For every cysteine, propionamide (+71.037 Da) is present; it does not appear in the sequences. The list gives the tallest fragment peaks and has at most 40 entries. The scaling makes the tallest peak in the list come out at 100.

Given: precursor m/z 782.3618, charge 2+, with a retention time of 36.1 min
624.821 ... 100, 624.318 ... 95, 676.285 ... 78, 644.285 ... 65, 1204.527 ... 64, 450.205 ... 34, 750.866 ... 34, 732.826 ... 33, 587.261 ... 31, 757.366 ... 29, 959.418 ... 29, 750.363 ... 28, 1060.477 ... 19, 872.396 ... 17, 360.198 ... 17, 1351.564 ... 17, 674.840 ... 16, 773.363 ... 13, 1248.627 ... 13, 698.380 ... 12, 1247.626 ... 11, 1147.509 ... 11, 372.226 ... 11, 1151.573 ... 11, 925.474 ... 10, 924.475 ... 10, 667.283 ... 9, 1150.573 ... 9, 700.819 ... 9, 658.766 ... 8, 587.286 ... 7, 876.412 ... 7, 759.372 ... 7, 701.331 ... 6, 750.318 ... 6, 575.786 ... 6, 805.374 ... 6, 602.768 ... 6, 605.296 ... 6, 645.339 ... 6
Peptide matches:
1. VLM[+15.9949]GSTSDLGHCEK, probability 0.99
Modifications: oxidation on M3
Molecular formula: C63H106N18O24S2
Calculated mass: 1562.7069 Da
Matched intensity: 60%
Cleavages seen: 11 of 13
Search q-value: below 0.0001
From protein: Bifunctional phosphoribosylaminoimidazole carboxylase/phosphoribosylaminoimidazole succinocarboxamide synthetase (PAICS, P22234)
Position in protein: 270-283
Organism: Homo sapiens
Observed mass: 1562.709 Da
Cleavage: one end was not made by the enzyme
Stretches of unproven order: C12-K14
Labelled peaks: 360.198 (b3), 450.205 (y3), 587.261 (y4), 587.286 (b6-H2O), 602.768 (y11(2+)), 605.296 (b6), 644.285 (y5), 667.283 (y12-H2O(2+)), 676.285 (y12(2+)), 732.826 (y13(2+)), 750.363 (p-CH4SO(2+)), 750.866 (p-CH4SO(2+) M+1), 757.366 (y6), 773.363 (p-H2O(2+)), 872.396 (y7), 959.418 (y8), 1060.477 (y9), 1147.509 (y10), 1204.527 (y11), 1351.564 (y12)

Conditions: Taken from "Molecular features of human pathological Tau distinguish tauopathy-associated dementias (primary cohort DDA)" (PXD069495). In terms of species, the sample is from Homo sapiens. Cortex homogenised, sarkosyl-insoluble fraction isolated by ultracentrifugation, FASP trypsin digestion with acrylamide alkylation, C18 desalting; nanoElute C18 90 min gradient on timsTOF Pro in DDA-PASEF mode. The sample: material: cerebral cortex; clinical group: chronic traumatic encephalopathy; extract: sarkosyl-insoluble fraction. Protein digestion was performed with trypsin. Mass spectrometer: timsTOF Pro.